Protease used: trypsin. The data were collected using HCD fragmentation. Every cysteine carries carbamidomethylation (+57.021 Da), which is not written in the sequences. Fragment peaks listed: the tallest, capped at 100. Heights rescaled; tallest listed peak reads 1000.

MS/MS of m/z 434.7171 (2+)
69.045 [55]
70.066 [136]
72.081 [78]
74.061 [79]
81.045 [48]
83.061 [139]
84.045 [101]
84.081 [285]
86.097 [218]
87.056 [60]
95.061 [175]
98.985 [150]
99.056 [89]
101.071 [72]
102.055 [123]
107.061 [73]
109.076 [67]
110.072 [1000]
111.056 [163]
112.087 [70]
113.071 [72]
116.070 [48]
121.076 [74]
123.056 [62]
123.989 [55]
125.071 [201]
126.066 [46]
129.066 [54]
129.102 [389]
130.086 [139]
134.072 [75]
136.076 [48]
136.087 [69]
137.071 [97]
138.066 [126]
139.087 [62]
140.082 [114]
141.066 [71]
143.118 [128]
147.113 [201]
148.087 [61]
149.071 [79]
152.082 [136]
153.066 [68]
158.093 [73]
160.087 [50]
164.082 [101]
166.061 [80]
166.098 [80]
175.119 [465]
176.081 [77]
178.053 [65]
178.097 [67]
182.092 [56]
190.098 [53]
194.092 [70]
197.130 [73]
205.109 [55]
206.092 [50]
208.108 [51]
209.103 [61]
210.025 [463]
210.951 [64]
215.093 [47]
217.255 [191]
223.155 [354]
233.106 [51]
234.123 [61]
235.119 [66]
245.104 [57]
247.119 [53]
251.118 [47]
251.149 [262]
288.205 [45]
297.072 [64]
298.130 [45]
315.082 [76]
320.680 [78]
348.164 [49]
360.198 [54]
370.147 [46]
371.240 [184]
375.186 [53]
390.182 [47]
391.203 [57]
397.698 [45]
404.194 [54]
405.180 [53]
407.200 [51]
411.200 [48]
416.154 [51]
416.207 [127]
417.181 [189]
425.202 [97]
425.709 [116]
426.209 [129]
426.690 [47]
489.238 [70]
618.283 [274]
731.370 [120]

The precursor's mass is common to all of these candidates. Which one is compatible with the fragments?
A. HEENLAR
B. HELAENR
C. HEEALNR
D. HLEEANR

The answer is D. Ion types: b and y; matched: 2 for A, 3 for B, 2 for C and 6 for D.

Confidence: near certain
Peak assignments: imm(H) at 110.072, y1 at 175.119, a2 at 223.155, y5 at 618.283, b2 at 251.149, imm(L/I) at 86.097, p-NH3++ at 426.209, imm(E) at 102.055, y6 at 731.370, p-H2O++ at 425.709, imm(E-H2O) at 84.045, y1-NH3 at 158.093, imm(R-NH3) at 112.087, y4 at 489.238, imm(N) at 87.056, y3 at 360.198